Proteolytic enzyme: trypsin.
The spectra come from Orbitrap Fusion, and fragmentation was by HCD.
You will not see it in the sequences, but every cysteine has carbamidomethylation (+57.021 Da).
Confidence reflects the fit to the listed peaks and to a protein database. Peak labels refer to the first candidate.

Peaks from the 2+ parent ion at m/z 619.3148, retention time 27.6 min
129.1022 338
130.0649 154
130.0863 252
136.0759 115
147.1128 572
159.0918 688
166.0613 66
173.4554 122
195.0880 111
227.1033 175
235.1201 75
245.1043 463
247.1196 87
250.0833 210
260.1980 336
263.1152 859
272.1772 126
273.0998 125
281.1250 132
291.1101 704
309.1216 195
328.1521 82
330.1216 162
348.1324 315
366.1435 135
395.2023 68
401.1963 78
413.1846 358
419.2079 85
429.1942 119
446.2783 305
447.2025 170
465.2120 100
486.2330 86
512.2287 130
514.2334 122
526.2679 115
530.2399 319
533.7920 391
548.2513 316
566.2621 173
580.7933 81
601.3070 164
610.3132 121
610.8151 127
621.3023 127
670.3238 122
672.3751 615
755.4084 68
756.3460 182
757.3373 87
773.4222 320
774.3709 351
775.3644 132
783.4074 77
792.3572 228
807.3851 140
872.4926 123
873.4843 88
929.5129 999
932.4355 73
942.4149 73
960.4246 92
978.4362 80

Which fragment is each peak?
mz,ion
147.1128,y(1)
260.1980,y(2)
446.2783,y(3)
672.3751,y(5)
773.4222,y(6)
872.4926,y(7)
929.5129,y(8)
533.7920,y(9)++
309.1216,b(2)
366.1435,b(3)
465.2120,b(4)
566.2621,b(5)
792.3572,b(7)
978.4362,b(8)
129.1022,y(1)-H2O
130.0863,y(1)-NH3
755.4084,y(6)-H2O
291.1101,b(2)-H2O
348.1324,b(3)-H2O
447.2025,b(4)-H2O
548.2513,b(5)-H2O
960.4246,b(8)-H2O
281.1250,a(2)
610.3132,precursor-H2O++
195.0880,int. HG
227.1033,int. PE
328.1521,int. TPE
413.1846,int. PEW
514.2334,int. TPEW
526.2679,int. PEWI
159.0918,immonium W
610.8151,precursor-H2O++ isotope

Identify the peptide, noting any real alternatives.
(ac)-EHGVTPEWIK, fairly high, 85%; or something unlisted, very low, 15%

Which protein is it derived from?
Acetyl-CoA C-acetyltransferase (atoB, D5RE94), residues 334 to 343.

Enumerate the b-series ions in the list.
b2, b3, b4, b5, b7 and b8.

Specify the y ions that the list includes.
y1, y2, y3, y5, y6, y7, y8 and y9.

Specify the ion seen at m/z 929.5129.
The identity of the m/z 929.5129 peak is y(8): the last 8 residues (GVTPEWIK), charge 1+.